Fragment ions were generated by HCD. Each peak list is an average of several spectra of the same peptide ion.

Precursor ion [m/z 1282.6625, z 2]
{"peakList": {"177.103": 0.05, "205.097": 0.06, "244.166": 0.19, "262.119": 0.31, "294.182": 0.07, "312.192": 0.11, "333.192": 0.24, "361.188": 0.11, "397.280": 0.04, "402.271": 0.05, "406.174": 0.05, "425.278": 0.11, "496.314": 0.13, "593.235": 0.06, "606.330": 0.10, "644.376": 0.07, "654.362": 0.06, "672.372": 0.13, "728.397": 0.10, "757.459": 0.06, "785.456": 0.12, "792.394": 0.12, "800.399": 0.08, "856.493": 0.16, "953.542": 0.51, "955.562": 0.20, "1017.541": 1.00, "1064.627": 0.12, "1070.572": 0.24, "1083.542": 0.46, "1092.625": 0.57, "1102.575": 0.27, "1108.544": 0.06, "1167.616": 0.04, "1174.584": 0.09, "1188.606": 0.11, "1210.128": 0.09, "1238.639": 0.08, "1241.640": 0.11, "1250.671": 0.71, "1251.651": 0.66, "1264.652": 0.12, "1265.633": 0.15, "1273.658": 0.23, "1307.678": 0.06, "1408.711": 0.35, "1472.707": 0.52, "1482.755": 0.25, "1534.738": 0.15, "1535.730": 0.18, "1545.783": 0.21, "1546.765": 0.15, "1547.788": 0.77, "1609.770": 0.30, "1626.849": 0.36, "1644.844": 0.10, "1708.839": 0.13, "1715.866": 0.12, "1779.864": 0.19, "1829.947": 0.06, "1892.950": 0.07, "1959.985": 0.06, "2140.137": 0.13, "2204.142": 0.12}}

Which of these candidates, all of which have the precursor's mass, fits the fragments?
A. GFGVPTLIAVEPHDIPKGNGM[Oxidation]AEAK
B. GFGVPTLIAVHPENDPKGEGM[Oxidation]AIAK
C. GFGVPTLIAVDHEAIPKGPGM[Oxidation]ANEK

B. Totals of matched b and y ions: 14 for A, 22 for B and 14 for C.

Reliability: high, 99%
Ions assigned:
mz,ion
177.103,a2+
205.097,b2+
262.119,b3+
294.182,PTL-H2O internal
312.192,PTL internal
333.192,a4+
361.188,b4+
397.280,LIAV internal
402.271,y4+
425.278,PTLI internal
496.314,PTLIA internal
606.330,y6+
644.376,a7+
654.362,b7-H2O+
672.372,b7+
728.397,y8-CH4SO+
757.459,a8+
785.456,b8+
792.394,y8+
856.493,b9+
953.542,y10-CH4SO+
955.562,b10+
1017.541,y10+
1064.627,a11+
1070.572,y21-CH4SO++
1092.625,b11+
1102.575,y21++
1108.544,b22-H2O++
1250.671,p-CH4SO++
1273.658,p-H2O++
1408.711,y14-CH4SO+
1472.707,y14+
1545.783,y15-CH4SO+
1546.765,y15-CH4SO+ M+1
1547.788,b15+
1609.770,y15+
1644.844,b16+
1708.839,y16+
1715.866,y17-CH4SO+
1779.864,y17+
1829.947,b18+
1892.950,y18+
2140.137,y21-CH4SO+
2204.142,y21+